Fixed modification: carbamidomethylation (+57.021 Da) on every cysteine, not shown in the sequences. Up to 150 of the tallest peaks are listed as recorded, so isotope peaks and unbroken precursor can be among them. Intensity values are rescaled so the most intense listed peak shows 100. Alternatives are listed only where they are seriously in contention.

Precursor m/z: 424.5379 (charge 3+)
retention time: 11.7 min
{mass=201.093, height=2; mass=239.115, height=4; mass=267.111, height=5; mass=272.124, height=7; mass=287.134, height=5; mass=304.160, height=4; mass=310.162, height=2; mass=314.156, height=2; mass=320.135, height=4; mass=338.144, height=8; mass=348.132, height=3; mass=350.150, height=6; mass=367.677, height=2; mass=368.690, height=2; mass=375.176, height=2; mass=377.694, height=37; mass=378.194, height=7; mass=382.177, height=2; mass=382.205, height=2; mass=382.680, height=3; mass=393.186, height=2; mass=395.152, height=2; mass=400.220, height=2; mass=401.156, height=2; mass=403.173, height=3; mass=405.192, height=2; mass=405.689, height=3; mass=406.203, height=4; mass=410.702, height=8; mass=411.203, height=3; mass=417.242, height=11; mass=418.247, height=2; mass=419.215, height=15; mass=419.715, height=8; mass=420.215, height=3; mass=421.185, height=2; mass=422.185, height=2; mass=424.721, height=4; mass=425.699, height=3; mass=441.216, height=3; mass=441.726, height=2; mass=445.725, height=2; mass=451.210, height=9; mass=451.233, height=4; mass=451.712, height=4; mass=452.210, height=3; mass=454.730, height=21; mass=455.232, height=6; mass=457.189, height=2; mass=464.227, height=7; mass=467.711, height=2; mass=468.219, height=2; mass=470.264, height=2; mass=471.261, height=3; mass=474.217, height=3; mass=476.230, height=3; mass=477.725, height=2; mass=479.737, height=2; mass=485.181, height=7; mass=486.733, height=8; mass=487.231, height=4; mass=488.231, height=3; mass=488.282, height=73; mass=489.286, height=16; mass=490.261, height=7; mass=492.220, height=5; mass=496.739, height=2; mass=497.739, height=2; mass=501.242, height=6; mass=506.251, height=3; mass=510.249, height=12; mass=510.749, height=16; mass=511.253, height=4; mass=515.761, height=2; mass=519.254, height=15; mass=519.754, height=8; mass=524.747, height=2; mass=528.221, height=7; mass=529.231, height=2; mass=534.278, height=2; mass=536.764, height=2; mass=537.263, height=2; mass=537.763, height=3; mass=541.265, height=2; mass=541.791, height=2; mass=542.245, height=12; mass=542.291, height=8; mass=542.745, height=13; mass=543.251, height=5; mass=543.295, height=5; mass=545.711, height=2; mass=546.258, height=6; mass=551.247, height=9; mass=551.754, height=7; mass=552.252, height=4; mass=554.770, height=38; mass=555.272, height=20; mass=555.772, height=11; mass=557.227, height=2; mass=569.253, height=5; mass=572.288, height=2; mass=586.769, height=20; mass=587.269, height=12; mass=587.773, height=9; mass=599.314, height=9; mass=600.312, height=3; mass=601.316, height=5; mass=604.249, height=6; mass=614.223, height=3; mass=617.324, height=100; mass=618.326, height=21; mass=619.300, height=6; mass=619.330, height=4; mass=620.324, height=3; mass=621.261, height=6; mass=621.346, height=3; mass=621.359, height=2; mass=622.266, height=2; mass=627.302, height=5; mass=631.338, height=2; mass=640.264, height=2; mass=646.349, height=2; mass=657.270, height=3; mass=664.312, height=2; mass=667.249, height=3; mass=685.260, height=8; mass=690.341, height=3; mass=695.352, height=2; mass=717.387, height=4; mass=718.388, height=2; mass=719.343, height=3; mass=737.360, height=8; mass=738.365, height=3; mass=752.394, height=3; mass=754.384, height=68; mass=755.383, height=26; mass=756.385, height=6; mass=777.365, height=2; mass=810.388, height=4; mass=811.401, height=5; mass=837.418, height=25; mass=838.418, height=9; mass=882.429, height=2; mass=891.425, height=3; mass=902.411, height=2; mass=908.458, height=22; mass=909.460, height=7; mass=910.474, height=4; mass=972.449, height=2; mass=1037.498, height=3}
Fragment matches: 304.160 y2 | 417.242 y3 | 488.282 y4 | 617.324 y5 | 754.384 y6 | 377.694 y6^2 | 451.210 y7^2 | 972.449 y8 | 486.733 y8^2 | 551.247 y9^2 | 586.769 y10^2 | 287.134 y2-NH3 | 400.220 y3-NH3 | 470.264 y4-H2O | 471.261 y4-NH3 | 599.314 y5-H2O | 737.360 y6-NH3 | 368.690 y6-H2O^2 | 837.418 y7-CH4SO | 419.215 y7-CH4SO^2 | 908.458 y8-CH4SO | 454.730 y8-CH4SO^2 | 477.725 y8-H2O^2 | 1037.498 y9-CH4SO | 519.254 y9-CH4SO^2 | 542.245 y9-H2O^2 | 542.745 y9-NH3^2 | 554.770 y10-CH4SO^2 | 272.124 internal AEA | 320.135 internal HEA-H2O | 338.144 internal HEA | 485.181 internal EAM(ox)H | 378.194 y6^2 M+1 | 418.247 y3 M+1 | 419.715 y7-CH4SO^2 M+1 | 420.215 y7-CH4SO^2 M+2 | 451.712 y7^2 M+1 | 452.210 y7^2 M+2 | 455.232 y8-CH4SO^2 M+1 | 487.231 y8^2 M+1 | 489.286 y4 M+1 | 519.754 y9-CH4SO^2 M+1 | 543.251 y9-NH3^2 M+1 | 555.272 y10-CH4SO^2 M+1 | 555.772 y10-CH4SO^2 M+2 | 587.269 y10^2 M+1 | 587.773 y10^2 M+2 | 600.312 y5-H2O M+1 | 618.326 y5 M+1 | 619.330 y5 M+2 | 738.365 y6-NH3 M+1 | 755.383 y6 M+1 | 756.385 y6 M+2 | 838.418 y7-CH4SO M+1 | 909.460 y8-CH4SO M+1
Call: VAEAM(ox)HEAIER, probability 0.99
Molecular formula: C52H86N16O19S
Calculated mass: 1270.5976 Da
Intensity explained: 70%
Another precursor seems to contribute: ASAEDISR, 2+, precursor 424.71. Ions: 490.261 y4 | 619.300 y5 | 690.341 y6 | 777.365 y7

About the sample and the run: In terms of species, the sample is from Flavobacterium sp. F52. Recorded for this sample: strain: DSM2064 (UW101); material: whole cells; medium: minimal A medium with glucose. The digest was prepared with trypsin. The peptides were measured on Orbitrap Fusion.